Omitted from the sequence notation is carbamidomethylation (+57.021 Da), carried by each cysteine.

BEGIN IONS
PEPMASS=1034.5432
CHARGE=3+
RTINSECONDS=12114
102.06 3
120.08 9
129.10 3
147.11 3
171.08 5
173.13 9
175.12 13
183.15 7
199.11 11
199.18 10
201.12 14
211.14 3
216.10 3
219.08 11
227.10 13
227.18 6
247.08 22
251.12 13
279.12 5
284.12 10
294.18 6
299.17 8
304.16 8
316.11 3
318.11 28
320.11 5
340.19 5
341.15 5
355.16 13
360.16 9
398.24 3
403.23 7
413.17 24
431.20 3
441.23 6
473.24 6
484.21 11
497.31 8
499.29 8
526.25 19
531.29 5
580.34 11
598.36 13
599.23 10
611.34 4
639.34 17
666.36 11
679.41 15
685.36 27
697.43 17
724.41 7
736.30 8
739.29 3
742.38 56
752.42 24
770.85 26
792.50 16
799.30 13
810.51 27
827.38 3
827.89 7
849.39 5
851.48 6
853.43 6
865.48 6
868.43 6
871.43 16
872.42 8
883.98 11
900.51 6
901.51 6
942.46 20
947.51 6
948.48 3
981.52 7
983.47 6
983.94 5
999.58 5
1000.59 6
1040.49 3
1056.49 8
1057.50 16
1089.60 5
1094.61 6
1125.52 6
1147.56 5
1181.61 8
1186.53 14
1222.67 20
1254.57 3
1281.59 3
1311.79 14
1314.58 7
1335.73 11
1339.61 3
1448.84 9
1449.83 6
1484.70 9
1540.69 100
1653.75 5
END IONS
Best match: TVLGQVVLPGEELLLPEQEDAEGPGGAVER
Confidence: 99%
PTMs: none
Elemental formula: C135H221N35O48
Calculated mass: 3100.5928 Da
Precursor error: +4.8 ppm
Intensity explained: 63%
Bonds covered: 20 of 29
Protein: Exosome complex component RRP40 (EXOSC3, Q9NQT5)
Protein's organism: Homo sapiens
Peaks accounted for:
102.06: imm(E)
173.13: a2
175.12: y1
183.15: int(LP-28)
199.11: int(PE-28)
199.18: int(LL-28)
201.12: b2
211.14: int(LP)
227.10: int(PE)
227.18: int(LL)
284.12: int(PGE)
299.17: int(LGQ)
304.16: y2
316.11: int(GEE)
340.19: int(LPE)
341.15: int(EGPG)
355.16: int(PEQ)
398.24: int(VLGQ)
403.23: y3
413.17: int(PGEE)
484.21: int(PEQE)
499.29: b5
526.25: int(PGEEL)
531.29: y5
580.34: b6-18
598.36: b6
599.23: int(PEQED)
639.34: int(PGEELL)
679.41: b7-18
685.36: y7
697.43: b7
742.38: y8
770.85: y15^2+
792.50: b8-18
810.51: b8
827.38: y16^2+
871.43: y9
942.46: y10
1057.50: y11
1186.53: y12
1222.67: b12
1314.58: y13
1335.73: b13
1448.84: b14
1540.69: y15
1653.75: y16

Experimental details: The sample derives from Homo sapiens. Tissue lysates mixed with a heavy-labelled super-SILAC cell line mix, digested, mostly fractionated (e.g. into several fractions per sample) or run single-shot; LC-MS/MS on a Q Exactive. Experimental condition: material: cell line. Proteolytic enzyme: trypsin. Method used for fragmentation: HCD.